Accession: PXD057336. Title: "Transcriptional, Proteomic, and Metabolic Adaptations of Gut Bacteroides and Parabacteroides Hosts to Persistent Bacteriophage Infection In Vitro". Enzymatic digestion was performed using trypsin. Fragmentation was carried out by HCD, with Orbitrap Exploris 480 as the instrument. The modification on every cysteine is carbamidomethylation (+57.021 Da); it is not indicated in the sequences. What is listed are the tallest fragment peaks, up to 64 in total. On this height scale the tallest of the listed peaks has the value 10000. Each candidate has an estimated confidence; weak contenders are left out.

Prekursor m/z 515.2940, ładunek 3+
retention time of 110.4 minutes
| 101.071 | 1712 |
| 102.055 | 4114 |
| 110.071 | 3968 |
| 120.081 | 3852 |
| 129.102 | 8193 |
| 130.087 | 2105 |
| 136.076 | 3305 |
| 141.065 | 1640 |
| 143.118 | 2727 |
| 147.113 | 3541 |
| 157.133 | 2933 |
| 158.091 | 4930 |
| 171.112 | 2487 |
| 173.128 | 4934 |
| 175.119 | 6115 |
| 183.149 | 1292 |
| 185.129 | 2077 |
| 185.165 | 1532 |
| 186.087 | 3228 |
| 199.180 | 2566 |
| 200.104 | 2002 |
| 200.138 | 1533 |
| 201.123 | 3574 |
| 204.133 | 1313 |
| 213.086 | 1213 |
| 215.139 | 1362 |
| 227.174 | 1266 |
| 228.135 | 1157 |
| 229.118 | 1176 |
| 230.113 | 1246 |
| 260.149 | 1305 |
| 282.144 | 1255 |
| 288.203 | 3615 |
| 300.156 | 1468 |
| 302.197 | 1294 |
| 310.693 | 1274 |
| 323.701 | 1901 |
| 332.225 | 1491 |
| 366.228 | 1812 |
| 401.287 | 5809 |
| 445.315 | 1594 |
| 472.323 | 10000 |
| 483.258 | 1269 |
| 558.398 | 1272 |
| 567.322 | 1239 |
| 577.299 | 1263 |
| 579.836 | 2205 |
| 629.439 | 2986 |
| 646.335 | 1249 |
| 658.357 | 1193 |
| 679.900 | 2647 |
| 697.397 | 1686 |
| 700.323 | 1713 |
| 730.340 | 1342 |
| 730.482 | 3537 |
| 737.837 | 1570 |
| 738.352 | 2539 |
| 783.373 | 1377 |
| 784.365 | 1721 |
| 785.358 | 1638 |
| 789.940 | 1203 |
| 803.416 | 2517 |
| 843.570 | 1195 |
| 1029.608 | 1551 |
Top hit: NASIEDALTAILKGK
Reliability: firm
Modified residues: none; Monoisotopic mass: 1542.8617 Da; Share of listed intensity explained: 30%; Order taken from the database: N1-A2, S3-I4, E5-A7
Explained peaks:
Imm-E	102.055
y_1-H2O+	129.102
y_1-NH3+	130.087
y_1+	147.113
a_2+	158.091
b_2+	186.087
y_2+	204.133
int DAL	300.156
y_3+	332.225
y_4+	445.315
y_5+	558.398
y_11++	579.836
y_6+	629.439
y_13++	679.900
y_7+	730.482
y_8+	843.570